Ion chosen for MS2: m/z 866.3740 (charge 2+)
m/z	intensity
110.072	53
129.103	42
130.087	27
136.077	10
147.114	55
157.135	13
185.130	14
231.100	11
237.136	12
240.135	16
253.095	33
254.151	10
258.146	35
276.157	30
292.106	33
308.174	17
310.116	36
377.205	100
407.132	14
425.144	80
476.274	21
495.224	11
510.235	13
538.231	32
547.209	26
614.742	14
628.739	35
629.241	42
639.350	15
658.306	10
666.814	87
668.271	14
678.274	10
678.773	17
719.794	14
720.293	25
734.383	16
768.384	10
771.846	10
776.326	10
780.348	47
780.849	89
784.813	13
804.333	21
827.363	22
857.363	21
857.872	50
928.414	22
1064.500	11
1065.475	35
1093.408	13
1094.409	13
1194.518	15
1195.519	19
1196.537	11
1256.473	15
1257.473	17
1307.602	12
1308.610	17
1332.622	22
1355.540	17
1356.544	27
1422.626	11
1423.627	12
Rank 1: GDHDLEHC(+57.02)Q(+0.98)YVTEK, probability 99%
Chemical formula: C72H106N20O28S
Cleavages seen: 12 of 13
Taxon: Homo sapiens
Measured neutral mass: 1730.733 Da
Peak identities:
110.072	immonium H
129.103	y1-18
130.087	y1-17
136.077	immonium Y
147.114	y1
231.100	int TE
253.095	int DH
258.146	y2-18
276.157	y2
292.106	b3-18
310.116	b3
377.205	y3
407.132	b4-18
425.144	b4
476.274	y4
495.224	int HDLE
510.235	a5
538.231	b5
547.209	b9(2+)
628.739	b10(2+)
629.241	b10(2+) isotope
678.274	b11(2+)
678.773	b11(2+) isotope
719.794	b12-18(2+)
768.384	y6
780.348	y12(2+)
784.813	b13-17(2+)
804.333	b7
857.363	prec-18(2+)
928.414	y7
1065.475	y8
1093.408	b9
1094.409	b9 isotope
1194.518	y9
1195.519	y9 isotope
1256.473	b10
1257.473	b10 isotope
1307.602	y10
1308.610	y10 isotope
1355.540	b11
1356.544	b11 isotope
1422.626	y11
1423.627	y11 isotope

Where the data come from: Organism: Homo sapiens. Recorded for this sample: method: Q Exactive, LC-MS/MS. MS/MS fragmentation: HCD.